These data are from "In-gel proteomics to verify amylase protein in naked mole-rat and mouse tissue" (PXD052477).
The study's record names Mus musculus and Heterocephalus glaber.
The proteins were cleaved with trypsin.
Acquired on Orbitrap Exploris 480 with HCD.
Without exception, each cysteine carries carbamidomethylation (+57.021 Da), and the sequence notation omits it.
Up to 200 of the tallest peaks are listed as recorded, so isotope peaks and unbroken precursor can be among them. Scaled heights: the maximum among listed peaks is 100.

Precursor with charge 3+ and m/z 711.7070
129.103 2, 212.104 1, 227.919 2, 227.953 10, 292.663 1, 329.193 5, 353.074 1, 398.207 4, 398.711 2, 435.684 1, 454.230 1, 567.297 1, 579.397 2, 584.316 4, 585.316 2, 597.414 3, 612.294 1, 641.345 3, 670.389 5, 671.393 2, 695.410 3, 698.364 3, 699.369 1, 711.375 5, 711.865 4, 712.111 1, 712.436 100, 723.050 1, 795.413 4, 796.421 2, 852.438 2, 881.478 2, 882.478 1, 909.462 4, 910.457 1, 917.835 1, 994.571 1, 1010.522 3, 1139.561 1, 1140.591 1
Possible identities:
1. LKGSAGGVPGGLETGGPGGPGTPGR - 90%
Formula: C90H149N29O31; Theoretical neutral mass: 2132.0974 Da; Precursor mass error: +0.8 ppm; Explained intensity: 28%; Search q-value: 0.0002; Observed mass: 2132.099 Da
Explained peaks: 212.104 = int(PGG), 292.663 = y6^2, 329.193 = y3, 398.207 = y9^2, 398.711 = y9^2 iso1, 454.230 = int(PGGLE), 567.297 = y6-NH3, 584.316 = y6, 585.316 = y6 iso1, 641.345 = y7, 670.389 = b8, 671.393 = b8 iso1, 698.364 = y8, 699.369 = y8 iso1, 795.413 = y9, 796.421 = y9 iso1, 852.438 = y10, 881.478 = b11, 882.478 = b11 iso1, 909.462 = y11, 994.571 = b12, 1010.522 = y24^2, 1139.561 = y13